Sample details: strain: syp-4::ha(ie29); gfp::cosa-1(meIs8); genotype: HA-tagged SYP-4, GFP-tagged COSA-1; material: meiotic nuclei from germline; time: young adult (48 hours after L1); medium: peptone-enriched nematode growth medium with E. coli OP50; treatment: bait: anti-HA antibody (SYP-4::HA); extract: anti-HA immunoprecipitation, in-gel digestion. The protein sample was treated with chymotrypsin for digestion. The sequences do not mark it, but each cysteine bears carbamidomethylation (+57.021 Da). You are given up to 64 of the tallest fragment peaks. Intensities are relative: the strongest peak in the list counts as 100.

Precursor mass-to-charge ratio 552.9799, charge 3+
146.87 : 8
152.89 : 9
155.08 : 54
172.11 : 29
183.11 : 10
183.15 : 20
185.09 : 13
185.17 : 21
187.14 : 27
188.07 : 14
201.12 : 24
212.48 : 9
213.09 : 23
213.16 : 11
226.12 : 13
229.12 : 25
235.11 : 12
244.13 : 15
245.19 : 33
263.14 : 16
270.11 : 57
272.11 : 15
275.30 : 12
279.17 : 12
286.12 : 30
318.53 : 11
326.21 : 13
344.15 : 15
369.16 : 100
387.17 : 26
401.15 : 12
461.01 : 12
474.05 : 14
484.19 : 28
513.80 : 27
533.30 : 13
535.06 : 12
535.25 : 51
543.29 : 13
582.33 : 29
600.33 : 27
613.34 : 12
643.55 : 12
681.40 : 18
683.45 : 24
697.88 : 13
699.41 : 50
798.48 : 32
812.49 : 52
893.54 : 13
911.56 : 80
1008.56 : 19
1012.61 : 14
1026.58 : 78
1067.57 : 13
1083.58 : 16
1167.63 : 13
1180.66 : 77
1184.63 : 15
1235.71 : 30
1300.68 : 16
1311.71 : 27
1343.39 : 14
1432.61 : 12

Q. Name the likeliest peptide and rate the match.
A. IDDKKVLVDPGMTIL
Match probability: 99%

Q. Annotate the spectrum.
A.
* 245.19 = y2
* 229.12 = b2
* 344.15 = b3
* 600.33 = b5
* 699.41 = b6
* 812.49 = b7
* 911.56 = b8
* 1026.58 = b9
* 513.80 = b9 2+
* 1180.66 = b11
* 1311.71 = b12
* 613.34 = y6-H2O
* 582.33 = b5-H2O
* 681.40 = b6-H2O
* 893.54 = b8-H2O
* 697.88 = b13-H2O 2+
* 201.12 = a2
* 270.11 = int. DPG
* 286.12 = int. PGM
* 387.17 = int. PGMT

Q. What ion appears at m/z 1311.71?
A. m/z 1311.71 is identified as b12, representing the first 12 residues (IDDKKVLVDPGM), charge 1+.